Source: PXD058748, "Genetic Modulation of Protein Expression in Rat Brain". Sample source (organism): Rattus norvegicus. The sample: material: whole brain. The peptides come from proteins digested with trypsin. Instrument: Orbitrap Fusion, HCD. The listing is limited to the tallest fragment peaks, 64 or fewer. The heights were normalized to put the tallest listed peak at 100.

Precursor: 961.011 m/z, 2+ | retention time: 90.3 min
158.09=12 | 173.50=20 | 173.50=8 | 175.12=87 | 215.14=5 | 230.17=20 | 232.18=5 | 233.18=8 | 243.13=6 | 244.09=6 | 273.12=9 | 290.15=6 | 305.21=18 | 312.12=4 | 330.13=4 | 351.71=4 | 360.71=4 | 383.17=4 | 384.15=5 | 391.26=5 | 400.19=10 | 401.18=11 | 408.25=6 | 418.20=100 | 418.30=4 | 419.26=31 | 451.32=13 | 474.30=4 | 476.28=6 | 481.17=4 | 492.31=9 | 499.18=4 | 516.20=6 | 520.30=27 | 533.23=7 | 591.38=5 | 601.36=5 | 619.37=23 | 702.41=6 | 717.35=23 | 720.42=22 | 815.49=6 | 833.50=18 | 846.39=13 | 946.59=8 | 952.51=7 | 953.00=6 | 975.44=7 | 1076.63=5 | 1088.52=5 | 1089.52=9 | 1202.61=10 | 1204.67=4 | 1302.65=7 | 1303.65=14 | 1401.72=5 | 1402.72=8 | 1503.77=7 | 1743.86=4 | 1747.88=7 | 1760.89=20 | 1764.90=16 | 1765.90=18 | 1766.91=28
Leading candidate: (tmtpro)-NTVTLLEEALDQDR
Probability correct: 99%
PTMs: a TMTpro tag on the N-terminus; Molecular formula: C75[13C]7H138N20[15N]2O30; Monoisotopic mass: 1920.0125 Da; Share of listed intensity explained: 65%; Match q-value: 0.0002; Precursor neutral mass: 1920.007 Da
Interpreted peaks:
158.09=12 = y1-17 | 173.50=20 = ? | 173.50=8 = ? | 175.12=87 = y1 | 215.14=5 = int. TL | 230.17=20 = ? | 232.18=5 = ? | 233.18=8 = ? | 243.13=6 = int. LE | 244.09=6 = int. DQ | 273.12=9 = y2-17 | 290.15=6 = y2 | 305.21=18 = tag ion | 312.12=4 = int. EEA-18 | 330.13=4 = int. EEA | 351.71=4 = ? | 360.71=4 = ? | 383.17=4 = ? | 384.15=5 = ? | 391.26=5 = a1 | 400.19=10 = y3-18 | 401.18=11 = y3-17 | 408.25=6 = ? | 418.20=100 = y3 | 418.30=4 = ? | 419.26=31 = b1 | 451.32=13 = ? | 474.30=4 = ? | 476.28=6 = ? | 481.17=4 = ? | 492.31=9 = a2 | 499.18=4 = ? | 516.20=6 = y4-17 | 520.30=27 = b2 | 533.23=7 = y4 | 591.38=5 = a3 | 601.36=5 = b3-18 | 619.37=23 = b3 | 702.41=6 = b4-18 | 717.35=23 = y6 | 720.42=22 = b4 | 815.49=6 = b5-18 | 833.50=18 = b5 | 846.39=13 = y7 | 946.59=8 = b6 | 952.51=7 = ? | 953.00=6 = ? | 975.44=7 = y8 | 1076.63=5 = ? | 1088.52=5 = y9 | 1089.52=9 = ? | 1202.61=10 = ? | 1204.67=4 = b8 | 1302.65=7 = y11 | 1303.65=14 = ? | 1401.72=5 = y12 | 1402.72=8 = ? | 1503.77=7 = ? | 1743.86=4 = ? | 1747.88=7 = ? | 1760.89=20 = ? | 1764.90=16 = ? | 1765.90=18 = ? | 1766.91=28 = ?